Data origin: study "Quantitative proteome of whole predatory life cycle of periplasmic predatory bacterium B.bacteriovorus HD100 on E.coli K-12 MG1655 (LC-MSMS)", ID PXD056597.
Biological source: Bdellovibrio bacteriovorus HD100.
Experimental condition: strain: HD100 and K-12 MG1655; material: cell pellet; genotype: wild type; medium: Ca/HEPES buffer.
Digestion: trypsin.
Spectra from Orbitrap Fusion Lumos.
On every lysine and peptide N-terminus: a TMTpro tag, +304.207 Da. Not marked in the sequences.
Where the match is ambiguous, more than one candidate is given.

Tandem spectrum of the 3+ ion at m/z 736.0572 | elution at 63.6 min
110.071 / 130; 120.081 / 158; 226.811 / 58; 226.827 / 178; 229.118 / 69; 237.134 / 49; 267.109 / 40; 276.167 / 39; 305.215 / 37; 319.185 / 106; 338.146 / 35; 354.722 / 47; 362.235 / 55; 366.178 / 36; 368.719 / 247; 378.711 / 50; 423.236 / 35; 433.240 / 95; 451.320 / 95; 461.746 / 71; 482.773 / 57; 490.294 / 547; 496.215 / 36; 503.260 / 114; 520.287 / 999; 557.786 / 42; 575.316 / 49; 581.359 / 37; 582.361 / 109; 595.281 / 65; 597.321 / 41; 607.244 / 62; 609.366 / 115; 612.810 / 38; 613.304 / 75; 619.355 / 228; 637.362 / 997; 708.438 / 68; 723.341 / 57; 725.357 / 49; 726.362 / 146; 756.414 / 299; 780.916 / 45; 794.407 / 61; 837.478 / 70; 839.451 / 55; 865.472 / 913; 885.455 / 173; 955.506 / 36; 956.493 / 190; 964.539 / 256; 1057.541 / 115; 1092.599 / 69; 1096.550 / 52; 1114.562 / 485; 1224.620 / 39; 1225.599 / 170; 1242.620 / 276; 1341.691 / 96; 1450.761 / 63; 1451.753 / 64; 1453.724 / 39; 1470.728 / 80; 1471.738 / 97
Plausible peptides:
* GQFVEVQGTAEHVPFTR | 99%
Mods: only the fixed ones; Formula: C93[13C]7H153N25[15N]2O29; Mass error: -0.2 ppm; Intensity explained: 79%; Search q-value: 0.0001; Protein: Ribonuclease PH (rph, Q6MJR9); Location: 193-209; Protein's organism: Bdellovibrio bacteriovorus; Precursor neutral mass: 2205.150 Da
Assignments:
* 110.071 = imm. H
* 120.081 = imm. F
* 229.118 = int(VE)
* 237.134 = int(HV)
* 267.109 = int(EH)
* 276.167 = y2
* 305.215 = cleaved tag
* 338.146 = int(AEH)
* 362.235 = b1
* 366.178 = int(EHV)
* 378.711 = y6^2
* 423.236 = y3
* 490.294 = b2
* 503.260 = y4-NH3
* 520.287 = y4
* 557.786 = y10^2
* 609.366 = a3
* 612.810 = y11-H2O^2
* 613.304 = y11-NH3^2
* 619.355 = y5
* 637.362 = b3
* 756.414 = y6
* 794.407 = b12^2
* 837.478 = a5
* 865.472 = b5
* 885.455 = y7
* 956.493 = y8
* 964.539 = b6
* 1057.541 = y9
* 1092.599 = b7
* 1096.550 = y10-H2O
* 1114.562 = y10
* 1224.620 = y11-H2O
* 1225.599 = y11-NH3
* 1242.620 = y11
* 1341.691 = y12
* 1470.728 = y13
* 1471.738 = y13 13C